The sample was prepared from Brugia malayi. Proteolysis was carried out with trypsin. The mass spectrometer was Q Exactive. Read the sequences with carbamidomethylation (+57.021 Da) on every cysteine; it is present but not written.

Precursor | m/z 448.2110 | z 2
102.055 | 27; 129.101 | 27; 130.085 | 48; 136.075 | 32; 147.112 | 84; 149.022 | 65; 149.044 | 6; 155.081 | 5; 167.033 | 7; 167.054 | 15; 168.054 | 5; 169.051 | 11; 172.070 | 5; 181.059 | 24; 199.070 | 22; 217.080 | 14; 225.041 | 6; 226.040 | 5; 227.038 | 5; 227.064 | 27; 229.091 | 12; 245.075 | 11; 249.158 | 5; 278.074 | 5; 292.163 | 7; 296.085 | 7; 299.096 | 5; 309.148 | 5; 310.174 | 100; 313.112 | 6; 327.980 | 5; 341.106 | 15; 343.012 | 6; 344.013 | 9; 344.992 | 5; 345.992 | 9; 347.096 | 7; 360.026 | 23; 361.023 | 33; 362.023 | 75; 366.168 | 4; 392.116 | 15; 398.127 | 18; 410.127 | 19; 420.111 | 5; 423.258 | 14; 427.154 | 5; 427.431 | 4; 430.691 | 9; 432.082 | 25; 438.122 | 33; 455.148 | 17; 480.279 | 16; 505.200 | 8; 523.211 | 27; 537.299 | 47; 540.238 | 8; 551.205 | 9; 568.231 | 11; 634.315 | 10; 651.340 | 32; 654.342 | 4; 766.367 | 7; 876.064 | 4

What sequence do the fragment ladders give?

Precursor m/z 448.2110, charge 2+, neutral mass 894.407 Da.

y series, read from the C-terminus, starting from water plus a proton (19.018):
y1 147.112: +128.094 = K
y2 310.174: +163.062 = Y
y3 423.258: +113.084 = L/I
y4 480.279: +57.021 = G
y5 537.299: +57.020 = G
y6 651.340: +114.041 = N
y7 766.367: +115.027 = D
From the last y ion to the intact peptide (MH+): 129.05 = E

The matching sequence is EDNGGIYK, which has a calculated mass of 894.408 Da. Note that the steps do not separate L from I.

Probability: 0.99
Peak annotations: 147.112 -> y1 | 310.174 -> y2 | 423.258 -> y3 | 480.279 -> y4 | 537.299 -> y5 | 651.340 -> y6 | 766.367 -> y7 | 245.075 -> b2 | 129.101 -> y1-H2O | 130.085 -> y1-NH3 | 292.163 -> y2-H2O | 634.315 -> y6-NH3 | 227.064 -> b2-H2O | 341.106 -> b3-H2O | 398.127 -> b4-H2O | 455.148 -> b5-H2O | 568.231 -> b6-H2O | 102.055 -> a1 | 217.080 -> a2 | 172.070 -> internal-NG | 229.091 -> internal-NGG | 136.075 -> immonium Y